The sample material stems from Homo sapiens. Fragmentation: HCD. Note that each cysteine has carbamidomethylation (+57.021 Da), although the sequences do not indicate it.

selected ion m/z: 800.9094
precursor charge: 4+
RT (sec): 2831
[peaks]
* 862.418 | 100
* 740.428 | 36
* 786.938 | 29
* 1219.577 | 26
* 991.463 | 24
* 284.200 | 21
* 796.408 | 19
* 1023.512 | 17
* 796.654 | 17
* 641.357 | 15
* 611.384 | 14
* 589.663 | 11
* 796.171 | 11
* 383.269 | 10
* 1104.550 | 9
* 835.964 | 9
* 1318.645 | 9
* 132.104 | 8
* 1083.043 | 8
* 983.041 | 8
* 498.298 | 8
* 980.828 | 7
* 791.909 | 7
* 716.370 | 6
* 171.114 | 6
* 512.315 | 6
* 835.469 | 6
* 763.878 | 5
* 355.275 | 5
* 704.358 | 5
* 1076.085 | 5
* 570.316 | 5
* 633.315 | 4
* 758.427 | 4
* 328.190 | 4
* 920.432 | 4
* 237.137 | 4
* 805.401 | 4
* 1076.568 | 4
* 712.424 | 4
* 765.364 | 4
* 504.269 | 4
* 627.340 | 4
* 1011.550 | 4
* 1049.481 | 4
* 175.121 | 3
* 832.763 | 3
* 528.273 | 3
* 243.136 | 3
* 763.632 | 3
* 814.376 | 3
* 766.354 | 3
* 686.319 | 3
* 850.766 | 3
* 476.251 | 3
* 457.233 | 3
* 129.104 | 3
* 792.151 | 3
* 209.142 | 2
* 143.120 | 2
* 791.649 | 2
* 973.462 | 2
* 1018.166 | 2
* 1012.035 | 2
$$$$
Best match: VYYN(deam)EATGGKYVPRAVLVDLEPGTMDSVR (prob. 80%); alternatively VYYNEATGGKYVPRAVLVDLEPGTMDSVR with an M+1 precursor (prob. 10%)
The extra dalton could be deamidation or an isotope peak.
From protein: Tubulin beta-4B chain (TUBB4B, P68371) | Position in protein: 49-77 | Taxon: Homo sapiens | Precursor neutral mass: 3199.608 Da
Matched peaks for the leading candidate: y(1) at 175.121 | internal AVL at 284.200 | internal LVD at 328.190 | internal AVLV at 383.269 | internal VDLE at 457.233 | y(4) at 476.251 | y(13)^2 at 716.370 | y(7) at 765.364 | precursor-H2O^4 at 796.408 | precursor-NH3^4 at 796.654 | y(8) at 862.418 | y(9) at 991.463 | y(10) at 1104.550 | y(11) at 1219.577 | y(12) at 1318.645